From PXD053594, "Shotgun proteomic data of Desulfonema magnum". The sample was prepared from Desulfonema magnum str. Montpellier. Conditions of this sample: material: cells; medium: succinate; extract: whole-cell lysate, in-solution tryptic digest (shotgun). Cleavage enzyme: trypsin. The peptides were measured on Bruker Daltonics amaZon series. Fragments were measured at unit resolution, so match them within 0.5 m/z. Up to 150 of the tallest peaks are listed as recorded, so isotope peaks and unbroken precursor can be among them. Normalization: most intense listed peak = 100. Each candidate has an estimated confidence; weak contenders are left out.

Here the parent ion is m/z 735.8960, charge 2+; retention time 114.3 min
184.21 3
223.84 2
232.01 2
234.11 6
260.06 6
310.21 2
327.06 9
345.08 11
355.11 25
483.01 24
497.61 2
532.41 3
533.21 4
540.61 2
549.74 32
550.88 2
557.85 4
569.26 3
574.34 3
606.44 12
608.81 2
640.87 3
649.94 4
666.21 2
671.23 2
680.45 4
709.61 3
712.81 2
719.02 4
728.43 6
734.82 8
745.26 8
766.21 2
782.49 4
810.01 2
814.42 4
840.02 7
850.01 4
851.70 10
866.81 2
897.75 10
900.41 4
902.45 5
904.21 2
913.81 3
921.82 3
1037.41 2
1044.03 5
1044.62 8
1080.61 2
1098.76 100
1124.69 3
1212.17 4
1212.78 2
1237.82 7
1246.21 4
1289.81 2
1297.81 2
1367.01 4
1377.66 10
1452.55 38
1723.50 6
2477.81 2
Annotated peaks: 234.11 y2, 574.34 y6, 902.45 y9, 1098.76 y11, 549.74 y11(2+), 606.44 y12(2+), 649.94 y13(2+), 260.06 b3, 569.26 b6, 782.49 b8, 897.75 b9, 1124.69 b12, 1237.82 b13, 1080.61 y11-18, 355.11 b4-18, 666.21 b7-17, 232.01 a3, 345.08 a4 or y7(2+)
Candidate sequences:
  DGSIPVNVDGGLLSK | high
PTMs: none
Molecular formula: C63H107N17O23
Observed mass: 1469.777 Da
Order not fixed by the main ion series: D1-G2, P5-V6, N7-V8, G10-L12, S14-K15